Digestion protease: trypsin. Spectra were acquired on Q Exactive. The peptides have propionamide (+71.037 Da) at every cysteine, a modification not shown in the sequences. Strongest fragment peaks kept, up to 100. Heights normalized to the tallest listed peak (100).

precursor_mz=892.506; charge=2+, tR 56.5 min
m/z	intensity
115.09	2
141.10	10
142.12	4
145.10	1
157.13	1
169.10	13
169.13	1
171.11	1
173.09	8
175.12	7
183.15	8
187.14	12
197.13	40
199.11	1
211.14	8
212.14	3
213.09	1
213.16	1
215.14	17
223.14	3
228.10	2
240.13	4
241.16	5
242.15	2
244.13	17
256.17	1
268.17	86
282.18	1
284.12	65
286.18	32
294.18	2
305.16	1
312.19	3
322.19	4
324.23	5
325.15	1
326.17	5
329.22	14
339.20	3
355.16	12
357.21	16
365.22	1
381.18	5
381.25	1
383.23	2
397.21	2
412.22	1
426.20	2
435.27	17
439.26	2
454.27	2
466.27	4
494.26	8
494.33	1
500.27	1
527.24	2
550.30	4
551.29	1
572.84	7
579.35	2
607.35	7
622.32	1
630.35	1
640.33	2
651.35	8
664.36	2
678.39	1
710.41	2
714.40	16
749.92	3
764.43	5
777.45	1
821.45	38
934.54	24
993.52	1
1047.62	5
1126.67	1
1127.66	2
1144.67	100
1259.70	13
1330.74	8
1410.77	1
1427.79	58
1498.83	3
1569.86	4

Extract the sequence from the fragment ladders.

The neutral mass calculated from the precursor m/z 892.506 and charge 2+ is 1782.997 Da.

y ions in order from the C-terminus, measured from water plus a proton (19.018):
y1 175.12: +156.10 = R
y2 322.19: +147.07 = F
y3 435.27: +113.08 = L/I
y4 550.30: +115.03 = D
y5 651.35: +101.05 = T
y6 764.43: +113.08 = L/I
y7 821.45: +57.02 = G
y8 934.54: +113.09 = L/I
y9 1047.62: +113.08 = L/I
y10 1144.67: +97.05 = P
y11 1259.70: +115.03 = D
y12 1330.74: +71.04 = A
y13 1427.79: +97.05 = P
y14 1498.83: +71.04 = A
y15 1569.86: +71.03 = A
From the final y ion to the full peptide (MH+): 214.14 = a gap that may be L/I + T (this step gives no order)

With a proton (1.007) as the starting point, the b ladder from the N-terminus reads:
b2 215.14: +214.13 = a gap that may be L/I + T (this step gives no order)
b3 286.18: +71.04 = A
b4 357.21: +71.03 = A
b5 454.27: +97.06 = P
b? 640.33: +186.06 = a gap that may be W, or A + D, or E + G (this step gives no order)

Partial sequence: <214.13>AAPADPLLGLTDLFR. L stands for leucine or isoleucine, which have the same mass.

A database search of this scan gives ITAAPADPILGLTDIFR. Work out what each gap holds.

Gap 214.13 -> IT (214.132)
The peptide's calculated mass is 1782.988 Da.

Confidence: confident
Identified fragments: int AP-CO (141.10) | int TA-CO (145.10) | int AP (169.10) | int LG (171.11) | int TA (173.09) | y1 (175.12) | int PI-CO (183.15) | a2 (187.14) | b2-H2O (197.13) | int PI (211.14) | int DP (213.09) | b2 (215.14) | int AAP (240.13) | int TAA (244.13) | b3-H2O (268.17) | int PAD (284.12) | b3 (286.18) | y2-NH3 (305.16) | y2 (322.19) | int PIL (324.23) | int DPI (326.17) | a4 (329.22) | b4-H2O (339.20) | int APAD (355.16) | b4 (357.21) | int PADP (381.18) | int PILG (381.25) | int ADPI (397.21) | y3 (435.27) | int DPIL (439.26) | b5 (454.27) | int PADPI (494.26) | int PILGL (494.33) | y4 (550.30) | y10++ (572.84) | int PADPIL (607.35) | b7-H2O (622.32) | y11++ (630.35) | b7 (640.33) | y5 (651.35) | y13++ (714.40) | y14++ (749.92) | y6 (764.43) | y7 (821.45) | y8 (934.54) | y9 (1047.62) | y10-H2O (1126.67) | y10 (1144.67) | y11 (1259.70) | y12 (1330.74) | y13-NH3 (1410.77) | y13 (1427.79) | y14 (1498.83) | y15 (1569.86)